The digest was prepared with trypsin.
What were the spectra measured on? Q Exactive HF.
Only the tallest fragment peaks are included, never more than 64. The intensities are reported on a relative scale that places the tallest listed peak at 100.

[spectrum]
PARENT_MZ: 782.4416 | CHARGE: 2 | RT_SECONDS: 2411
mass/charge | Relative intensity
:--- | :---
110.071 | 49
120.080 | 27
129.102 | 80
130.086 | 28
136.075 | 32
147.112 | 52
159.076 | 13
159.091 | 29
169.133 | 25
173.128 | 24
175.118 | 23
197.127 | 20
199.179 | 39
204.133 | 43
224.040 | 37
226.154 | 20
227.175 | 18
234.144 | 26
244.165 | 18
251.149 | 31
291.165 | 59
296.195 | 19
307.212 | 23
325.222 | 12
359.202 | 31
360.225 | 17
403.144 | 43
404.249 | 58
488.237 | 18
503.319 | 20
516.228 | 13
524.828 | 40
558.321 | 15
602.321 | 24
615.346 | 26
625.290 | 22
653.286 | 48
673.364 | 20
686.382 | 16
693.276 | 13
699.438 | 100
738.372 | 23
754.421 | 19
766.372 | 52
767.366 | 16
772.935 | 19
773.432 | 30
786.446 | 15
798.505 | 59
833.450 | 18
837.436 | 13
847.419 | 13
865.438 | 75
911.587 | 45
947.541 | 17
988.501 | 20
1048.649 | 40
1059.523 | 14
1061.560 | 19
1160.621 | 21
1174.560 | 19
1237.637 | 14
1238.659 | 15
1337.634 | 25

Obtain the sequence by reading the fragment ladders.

In neutral form, the 2+ precursor at m/z 782.4416 has a mass of 1562.869 Da.

y ions read from the C-terminal end; the starting point is water plus a proton (19.018):
y1 147.112: +128.094 = K
y2 234.144: +87.032 = S
y3 291.165: +57.021 = G
y4 404.249: +113.084 = L/I
y5 503.319: +99.070 = V
y7 699.438: +196.119 = maybe P + V; order not shown
y8 798.505: +99.067 = V
y9 911.587: +113.082 = L/I
y10 1048.649: +137.062 = H
End of the y ladder to MH+: 515.23 = a gap that this step does not resolve

Starting from a proton (1.007), the b series reads from the N-terminus:
b2 159.076: +158.069 = maybe A + S, or G + T; order not shown
b4 403.144: +244.068 = maybe D + E; order not shown
b5 516.228: +113.084 = L/I
b6 653.286: +137.058 = H
b7 766.372: +113.086 = L/I
b8 865.438: +99.066 = V
b10 1061.560: +196.122 = maybe P + V; order not shown
b11 1160.621: +99.061 = V

The steps fix <158.069><244.068>LHLV<196.122>VLGSK, where a mass stands for residues that they leave open. Leu and Ile weigh the same, so both are written L.

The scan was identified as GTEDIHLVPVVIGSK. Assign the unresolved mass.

The gap of 158.069 is GT, calculated 158.069.
The gap of 244.068 is ED, calculated 244.070.
The gap of 196.122 is PV, calculated 196.121.
Total: 1562.867 Da calculated, 1562.869 Da from the precursor.

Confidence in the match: 0.99
Fragment assignments: 110.071 is imm H, 129.102 is y1-H2O, 130.086 is y1-NH3, 147.112 is y1, 159.076 is b2, 169.133 is internal-VP-CO, 197.127 is internal-VP, 234.144 is y2, 251.149 is internal-IH, 291.165 is y3, 296.195 is internal-VPV, 403.144 is b4, 404.249 is y4, 488.237 is a5, 503.319 is y5, 516.228 is b5, 524.828 is y10++, 625.290 is a6, 653.286 is b6, 699.438 is y7, 738.372 is a7, 766.372 is b7, 773.432 is prec-H2O++, 798.505 is y8, 865.438 is b8, 911.587 is y9, 1048.649 is y10, 1061.560 is b10, 1160.621 is b11